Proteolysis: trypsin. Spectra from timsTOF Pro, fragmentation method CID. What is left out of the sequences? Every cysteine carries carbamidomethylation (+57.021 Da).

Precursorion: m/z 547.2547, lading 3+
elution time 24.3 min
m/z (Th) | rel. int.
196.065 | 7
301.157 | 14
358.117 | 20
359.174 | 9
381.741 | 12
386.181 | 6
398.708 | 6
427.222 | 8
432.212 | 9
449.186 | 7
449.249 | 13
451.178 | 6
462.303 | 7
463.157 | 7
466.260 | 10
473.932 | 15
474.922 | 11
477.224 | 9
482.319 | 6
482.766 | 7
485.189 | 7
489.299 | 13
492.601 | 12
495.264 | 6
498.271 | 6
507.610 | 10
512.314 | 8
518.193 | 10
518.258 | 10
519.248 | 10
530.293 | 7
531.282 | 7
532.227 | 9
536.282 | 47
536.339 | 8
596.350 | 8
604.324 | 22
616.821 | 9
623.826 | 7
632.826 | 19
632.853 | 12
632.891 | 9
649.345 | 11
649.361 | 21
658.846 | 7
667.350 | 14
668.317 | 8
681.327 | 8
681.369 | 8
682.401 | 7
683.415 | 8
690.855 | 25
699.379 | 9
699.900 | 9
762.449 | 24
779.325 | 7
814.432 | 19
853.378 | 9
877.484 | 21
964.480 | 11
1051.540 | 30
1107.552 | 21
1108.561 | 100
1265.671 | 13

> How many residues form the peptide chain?
15 residues long.

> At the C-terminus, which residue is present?
R, that is, arginine.

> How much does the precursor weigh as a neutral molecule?
Neutral mass: 1638.742 Da; formula: (m/z − 1.00728) × 3.

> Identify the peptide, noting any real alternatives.
EMDGVGSSDLISHHR
Confidence in the match: 99%

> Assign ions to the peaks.
301.157  internal GVGS
358.117  b3-H2O
432.212  y3-NH3
449.249  y3
482.766  y8^2
518.258  y4-H2O
519.248  y4-NH3
536.282  y4
604.324  y11^2
623.826  y12-H2O^2
632.826  y12^2
649.345  y5
681.327  y13-H2O^2
762.449  y6
877.484  y7
964.480  y8
1051.540  y9
1108.561  y10